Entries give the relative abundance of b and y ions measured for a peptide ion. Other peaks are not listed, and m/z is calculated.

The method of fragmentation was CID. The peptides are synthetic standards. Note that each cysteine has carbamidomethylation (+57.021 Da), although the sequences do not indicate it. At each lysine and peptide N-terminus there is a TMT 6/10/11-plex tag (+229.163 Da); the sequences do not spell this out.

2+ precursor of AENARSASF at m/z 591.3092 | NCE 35
mz=253.118, rel=25, ann=y2
mz=301.207, rel=22, ann=b1
mz=386.219, rel=84, ann=b5(2+)
mz=429.735, rel=19, ann=b6(2+)
mz=430.250, rel=69, ann=b2
mz=465.254, rel=38, ann=b7(2+)
mz=508.770, rel=100, ann=b8(2+)
mz=544.293, rel=38, ann=b3
mz=567.289, rel=19, ann=y5
mz=615.330, rel=31, ann=b4
mz=638.326, rel=16, ann=y6
mz=752.369, rel=50, ann=y7
mz=881.411, rel=31, ann=y8
mz=929.500, rel=3, ann=b7

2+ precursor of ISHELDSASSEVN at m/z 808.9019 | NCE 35
mz=343.254, rel=2, ann=b1
mz=430.286, rel=4, ann=b2
mz=462.753, rel=3, ann=b6(2+)
mz=506.269, rel=2, ann=b7(2+)
mz=535.236, rel=1, ann=y5
mz=541.788, rel=6, ann=b8(2+)
mz=567.345, rel=4, ann=b3
mz=585.304, rel=13, ann=b9(2+)
mz=606.273, rel=1, ann=y6
mz=628.820, rel=5, ann=b10(2+)
mz=693.305, rel=53, ann=y7
mz=696.388, rel=11, ann=b4
mz=742.875, rel=100, ann=b12(2+)
mz=921.416, rel=2, ann=y9
mz=924.499, rel=11, ann=b6
mz=1011.531, rel=3, ann=b7
mz=1050.459, rel=1, ann=y10
mz=1082.568, rel=12, ann=b8
mz=1169.600, rel=5, ann=b9
mz=1187.517, rel=2, ann=y11
mz=1256.632, rel=2, ann=b10
mz=1385.675, rel=3, ann=b11

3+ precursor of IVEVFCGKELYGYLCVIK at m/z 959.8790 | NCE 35
mz=343.254, rel=11, ann=b1
mz=376.276, rel=25, ann=y1
mz=442.323, rel=6, ann=b2
mz=489.360, rel=11, ann=y2
mz=512.807, rel=1, ann=y6(2+)
mz=571.365, rel=15, ann=b3
mz=588.428, rel=5, ann=y3
mz=670.434, rel=8, ann=b4
mz=679.391, rel=2, ann=y9(2+)
mz=696.410, rel=7, ann=b8(2+)
mz=743.912, rel=2, ann=y10(2+)
mz=748.459, rel=12, ann=y4
mz=760.931, rel=15, ann=b9(2+)
mz=817.502, rel=23, ann=b5
mz=861.543, rel=11, ann=y5
mz=899.005, rel=23, ann=b11(2+)
mz=922.541, rel=8, ann=y11(2+)
mz=927.515, rel=100, ann=b12(2+)
mz=977.533, rel=4, ann=b6
mz=1009.047, rel=11, ann=b13(2+)
mz=1024.606, rel=3, ann=y6
mz=1031.068, rel=5, ann=y13(2+)
mz=1034.554, rel=1, ann=b7
mz=1065.589, rel=16, ann=b14(2+)
mz=1081.628, rel=13, ann=y7
mz=1104.602, rel=20, ann=y14(2+)
mz=1145.604, rel=7, ann=b15(2+)
mz=1154.136, rel=11, ann=y15(2+)
mz=1195.139, rel=4, ann=b16(2+)
mz=1218.657, rel=46, ann=y16(2+)
mz=1244.691, rel=10, ann=y8
mz=1251.681, rel=7, ann=b17(2+)
mz=1268.191, rel=31, ann=y17(2+)
mz=1357.775, rel=2, ann=y9
mz=1391.812, rel=1, ann=b8
mz=1486.818, rel=2, ann=y10

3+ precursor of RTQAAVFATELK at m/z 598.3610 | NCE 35
mz=308.192, rel=2, ann=b3(2+)
mz=343.711, rel=3, ann=b4(2+)
mz=360.229, rel=3, ann=y4(2+)
mz=376.276, rel=44, ann=y1
mz=379.230, rel=18, ann=b5(2+)
mz=386.271, rel=4, ann=b1
mz=428.764, rel=40, ann=b6(2+)
mz=469.281, rel=2, ann=y6(2+)
mz=487.319, rel=2, ann=b2
mz=489.360, rel=71, ann=y2
mz=502.298, rel=69, ann=b7(2+)
mz=518.816, rel=2, ann=y7(2+)
mz=537.817, rel=91, ann=b8(2+)
mz=554.334, rel=8, ann=y8(2+)
mz=588.340, rel=42, ann=b9(2+)
mz=589.853, rel=22, ann=y9(2+)
mz=615.378, rel=2, ann=b3
mz=618.402, rel=34, ann=y3
mz=652.862, rel=100, ann=b10(2+)
mz=653.882, rel=12, ann=y10(2+)
mz=686.415, rel=3, ann=b4
mz=704.406, rel=11, ann=y11(2+)
mz=709.404, rel=33, ann=b11(2+)
mz=719.450, rel=44, ann=y4
mz=757.452, rel=7, ann=b5
mz=790.487, rel=24, ann=y5
mz=856.520, rel=17, ann=b6
mz=937.556, rel=12, ann=y6
mz=1003.589, rel=7, ann=b7
mz=1036.624, rel=3, ann=y7
mz=1074.626, rel=7, ann=b8
mz=1175.673, rel=1, ann=b9

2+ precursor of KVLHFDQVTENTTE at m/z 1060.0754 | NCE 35
mz=587.428, rel=21, ann=b1
mz=593.241, rel=2, ann=y5
mz=663.900, rel=51, ann=b7(2+)
mz=686.497, rel=22, ann=b2
mz=694.289, rel=4, ann=y6
mz=713.435, rel=61, ann=b8(2+)
mz=717.331, rel=1, ann=y12(2+)
mz=763.958, rel=19, ann=b9(2+)
mz=793.357, rel=2, ann=y7
mz=799.581, rel=34, ann=b3
mz=828.480, rel=75, ann=b10(2+)
mz=885.501, rel=100, ann=b11(2+)
mz=921.416, rel=10, ann=y8
mz=936.025, rel=28, ann=b12(2+)
mz=936.639, rel=61, ann=b4
mz=986.549, rel=25, ann=b13(2+)
mz=1036.443, rel=4, ann=y9
mz=1083.708, rel=14, ann=b5
mz=1183.511, rel=3, ann=y10
mz=1198.735, rel=83, ann=b6
mz=1320.570, rel=13, ann=y11
mz=1326.793, rel=15, ann=b7
mz=1425.862, rel=28, ann=b8
mz=1433.654, rel=7, ann=y12
mz=1526.910, rel=4, ann=b9
mz=1532.723, rel=3, ann=y13
mz=1655.952, rel=4, ann=b10
mz=1769.995, rel=1, ann=b11

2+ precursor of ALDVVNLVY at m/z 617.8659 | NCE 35
mz=281.150, rel=20, ann=y2
mz=727.455, rel=20, ann=b5
mz=841.498, rel=60, ann=b6
mz=954.582, rel=100, ann=b7

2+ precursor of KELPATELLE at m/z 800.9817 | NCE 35
mz=499.326, rel=5, ann=b5(2+)
mz=549.850, rel=5, ann=b6(2+)
mz=587.428, rel=2, ann=b1
mz=614.371, rel=72, ann=b7(2+)
mz=670.913, rel=100, ann=b8(2+)
mz=716.471, rel=7, ann=b2
mz=727.455, rel=59, ann=b9(2+)
mz=772.409, rel=16, ann=y7
mz=829.555, rel=11, ann=b3
mz=885.493, rel=2, ann=y8
mz=997.645, rel=3, ann=b5
mz=1098.692, rel=2, ann=b6
mz=1227.735, rel=4, ann=b7
mz=1340.819, rel=3, ann=b8

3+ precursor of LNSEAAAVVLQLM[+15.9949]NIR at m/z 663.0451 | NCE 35
mz=288.203, rel=32, ann=y2
mz=331.686, rel=3, ann=y5(2+)
mz=343.254, rel=3, ann=b1
mz=402.246, rel=77, ann=y3
mz=452.258, rel=19, ann=y7(2+)
mz=457.297, rel=3, ann=b2
mz=501.792, rel=26, ann=y8(2+)
mz=544.329, rel=35, ann=b3
mz=549.281, rel=100, ann=y4
mz=551.326, rel=32, ann=y9(2+)
mz=586.845, rel=29, ann=y10(2+)
mz=622.363, rel=16, ann=y11(2+)
mz=673.372, rel=6, ann=b4
mz=722.403, rel=10, ann=y13(2+)
mz=744.409, rel=16, ann=b5
mz=765.919, rel=6, ann=y14(2+)
mz=790.424, rel=84, ann=y6
mz=815.446, rel=16, ann=b6
mz=822.941, rel=6, ann=y15(2+)
mz=886.483, rel=48, ann=b7
mz=903.508, rel=39, ann=y7
mz=985.552, rel=45, ann=b8
mz=1002.576, rel=29, ann=y8
mz=1084.620, rel=32, ann=b9
mz=1101.645, rel=6, ann=y9
mz=1197.704, rel=16, ann=b10

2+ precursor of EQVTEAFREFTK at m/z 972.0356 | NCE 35
mz=359.213, rel=14, ann=b1
mz=376.276, rel=24, ann=y1
mz=477.323, rel=11, ann=y2
mz=487.271, rel=21, ann=b2
mz=528.806, rel=1, ann=y6(2+)
mz=564.324, rel=4, ann=y7(2+)
mz=586.340, rel=21, ann=b3
mz=595.822, rel=4, ann=b8(2+)
mz=624.392, rel=21, ann=y3
mz=628.845, rel=1, ann=y8(2+)
mz=660.343, rel=2, ann=b9(2+)
mz=679.369, rel=5, ann=y9(2+)
mz=687.387, rel=13, ann=b4
mz=728.904, rel=7, ann=y10(2+)
mz=733.878, rel=7, ann=b10(2+)
mz=753.434, rel=22, ann=y4
mz=784.401, rel=20, ann=b11(2+)
mz=792.933, rel=100, ann=y11(2+)
mz=816.430, rel=43, ann=b5
mz=887.467, rel=22, ann=b6
mz=909.536, rel=11, ann=y5
mz=1034.536, rel=11, ann=b7
mz=1056.604, rel=12, ann=y6
mz=1127.641, rel=54, ann=y7
mz=1190.637, rel=13, ann=b8
mz=1256.684, rel=12, ann=y8
mz=1319.679, rel=16, ann=b9
mz=1357.731, rel=33, ann=y9
mz=1456.800, rel=18, ann=y10
mz=1466.748, rel=8, ann=b10
mz=1567.795, rel=17, ann=b11
mz=1584.858, rel=21, ann=y11

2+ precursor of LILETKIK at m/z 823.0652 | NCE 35
mz=343.254, rel=85, ann=b1
mz=376.276, rel=69, ann=y1
mz=456.338, rel=73, ann=b2
mz=474.336, rel=35, ann=y4(2+)
mz=489.360, rel=54, ann=y2
mz=538.858, rel=12, ann=y5(2+)
mz=569.422, rel=46, ann=b3
mz=578.889, rel=54, ann=b6(2+)
mz=595.400, rel=23, ann=y6(2+)
mz=635.431, rel=46, ann=b7(2+)
mz=651.942, rel=42, ann=y7(2+)
mz=698.465, rel=85, ann=b4
mz=799.513, rel=31, ann=b5
mz=846.618, rel=38, ann=y3
mz=947.665, rel=100, ann=y4
mz=1076.708, rel=69, ann=y5
mz=1156.771, rel=54, ann=b6
mz=1189.792, rel=100, ann=y6
mz=1269.855, rel=62, ann=b7
mz=1302.876, rel=65, ann=y7

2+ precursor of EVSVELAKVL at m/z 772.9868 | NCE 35
mz=359.213, rel=17, ann=b1
mz=458.281, rel=12, ann=b2
mz=544.350, rel=1, ann=y8(2+)
mz=545.313, rel=14, ann=b3
mz=588.428, rel=11, ann=y3
mz=593.884, rel=2, ann=y9(2+)
mz=644.382, rel=16, ann=b4
mz=657.905, rel=57, ann=b8(2+)
mz=659.465, rel=17, ann=y4
mz=707.440, rel=100, ann=b9(2+)
mz=886.508, rel=10, ann=b6
mz=901.592, rel=15, ann=y6
mz=957.545, rel=11, ann=b7
mz=1000.660, rel=6, ann=y7
mz=1087.692, rel=18, ann=y8
mz=1186.761, rel=11, ann=y9

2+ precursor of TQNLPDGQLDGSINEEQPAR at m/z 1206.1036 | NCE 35
mz=459.276, rel=4, ann=b2
mz=471.267, rel=5, ann=y4
mz=573.319, rel=19, ann=b3
mz=600.310, rel=4, ann=y5
mz=686.403, rel=27, ann=b4
mz=729.353, rel=4, ann=y6
mz=783.456, rel=2, ann=b5
mz=814.879, rel=6, ann=y15(2+)
mz=843.396, rel=5, ann=y7
mz=898.483, rel=74, ann=b6
mz=955.505, rel=1, ann=b7
mz=956.480, rel=4, ann=y8
mz=1043.512, rel=3, ann=y9
mz=1083.563, rel=12, ann=b8
mz=1100.533, rel=100, ann=y10
mz=1215.560, rel=3, ann=y11
mz=1311.674, rel=59, ann=b10
mz=1328.644, rel=5, ann=y12
mz=1368.696, rel=1, ann=b11
mz=1455.728, rel=2, ann=b12
mz=1456.703, rel=2, ann=y13
mz=1513.724, rel=66, ann=y14
mz=1568.812, rel=2, ann=b13
mz=1628.751, rel=2, ann=y15
mz=1682.855, rel=2, ann=b14
mz=1725.804, rel=24, ann=y16
mz=1811.897, rel=2, ann=b15
mz=1838.888, rel=2, ann=y17
mz=1940.940, rel=5, ann=b16
mz=1952.931, rel=3, ann=y18

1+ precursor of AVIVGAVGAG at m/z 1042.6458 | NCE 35
mz=301.207, rel=8, ann=b1
mz=400.276, rel=15, ann=b2
mz=513.360, rel=29, ann=b3
mz=612.428, rel=32, ann=b4
mz=669.450, rel=24, ann=b5
mz=740.487, rel=64, ann=b6
mz=742.446, rel=6, ann=y9
mz=839.555, rel=100, ann=b7
mz=896.577, rel=39, ann=b8
mz=967.614, rel=50, ann=b9

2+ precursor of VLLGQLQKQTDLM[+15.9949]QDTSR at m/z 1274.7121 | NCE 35
mz=363.199, rel=8, ann=y3
mz=442.323, rel=5, ann=b2
mz=478.226, rel=2, ann=y4
mz=555.407, rel=7, ann=b3
mz=606.284, rel=3, ann=y5
mz=612.428, rel=3, ann=b4
mz=740.487, rel=8, ann=b5
mz=753.320, rel=2, ann=y6
mz=784.500, rel=5, ann=b10(2+)
mz=842.014, rel=3, ann=b11(2+)
mz=848.430, rel=6, ann=y12(2+)
mz=853.571, rel=6, ann=b6
mz=866.404, rel=32, ann=y7
mz=898.556, rel=2, ann=b12(2+)
mz=904.972, rel=3, ann=y13(2+)
mz=972.074, rel=1, ann=b13(2+)
mz=981.629, rel=10, ann=b7
mz=997.512, rel=8, ann=y15(2+)
mz=1054.054, rel=6, ann=y16(2+)
mz=1082.478, rel=7, ann=y9
mz=1093.616, rel=3, ann=b15(2+)
mz=1110.596, rel=14, ann=y17(2+)
mz=1187.656, rel=7, ann=b17(2+)
mz=1210.537, rel=42, ann=y10
mz=1338.887, rel=12, ann=b8
mz=1466.946, rel=10, ann=b9
mz=1567.994, rel=14, ann=b10
mz=1683.021, rel=100, ann=b11
mz=1695.853, rel=4, ann=y12
mz=1796.105, rel=11, ann=b12
mz=1808.937, rel=5, ann=y13
mz=1943.140, rel=1, ann=b13
mz=1994.017, rel=10, ann=y15